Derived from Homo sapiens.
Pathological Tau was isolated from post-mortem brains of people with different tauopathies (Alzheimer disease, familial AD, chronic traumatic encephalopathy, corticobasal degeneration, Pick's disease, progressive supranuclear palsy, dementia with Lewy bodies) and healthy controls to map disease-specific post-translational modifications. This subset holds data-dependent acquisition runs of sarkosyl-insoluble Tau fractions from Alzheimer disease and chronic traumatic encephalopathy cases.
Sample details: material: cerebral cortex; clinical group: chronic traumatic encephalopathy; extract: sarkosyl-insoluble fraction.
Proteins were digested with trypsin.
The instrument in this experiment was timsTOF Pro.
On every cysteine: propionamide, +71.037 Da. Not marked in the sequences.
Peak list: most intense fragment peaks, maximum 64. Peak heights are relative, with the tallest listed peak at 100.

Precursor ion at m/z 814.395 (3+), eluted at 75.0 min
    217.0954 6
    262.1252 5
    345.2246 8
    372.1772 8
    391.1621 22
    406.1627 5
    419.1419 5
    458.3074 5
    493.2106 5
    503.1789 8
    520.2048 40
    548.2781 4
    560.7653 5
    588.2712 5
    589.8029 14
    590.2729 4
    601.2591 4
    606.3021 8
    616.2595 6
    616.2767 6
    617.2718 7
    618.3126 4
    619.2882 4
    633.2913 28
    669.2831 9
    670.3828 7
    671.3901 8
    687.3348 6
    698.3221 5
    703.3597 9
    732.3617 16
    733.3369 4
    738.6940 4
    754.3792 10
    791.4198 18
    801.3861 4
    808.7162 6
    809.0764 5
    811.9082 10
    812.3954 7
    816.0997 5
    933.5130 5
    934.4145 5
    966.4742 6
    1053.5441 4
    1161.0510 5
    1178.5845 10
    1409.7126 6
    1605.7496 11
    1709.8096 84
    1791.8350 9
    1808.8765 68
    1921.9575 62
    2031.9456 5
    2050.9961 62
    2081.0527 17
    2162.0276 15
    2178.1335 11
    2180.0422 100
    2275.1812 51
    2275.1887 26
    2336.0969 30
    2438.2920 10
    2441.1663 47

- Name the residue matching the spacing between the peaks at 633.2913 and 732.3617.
  The step is 99.0704; valine (V) has residue mass 99.0684 and matches it.

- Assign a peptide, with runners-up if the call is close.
  NFEELVSDSELHQDQPDILGR [99%]

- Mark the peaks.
  345.2246  y3
372.1772  internal-EEL
391.1621  b3
406.1627  internal-FEE
419.1419  internal-SDSE
458.3074  y4
503.1789  b4-NH3
520.2048  b4
589.8029  y10++
616.2595  b5-NH3
633.2913  b5
670.3828  y6
732.3617  b6
754.3792  y13++
801.3861  b7-H2O
808.7162  prec-NH3+++
934.4145  b8
1178.5845  y10
1605.7496  y14-NH3
1709.8096  y15
1791.8350  y16-NH3
1808.8765  y16
1921.9575  y17
2050.9961  y18
2162.0276  y19-H2O
2180.0422  y19
2441.1663  prec

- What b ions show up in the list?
  b3, b4, b5, b6 and b8.

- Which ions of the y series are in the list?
  y3, y4, y6, y10, y13, y15, y16, y17, y18 and y19.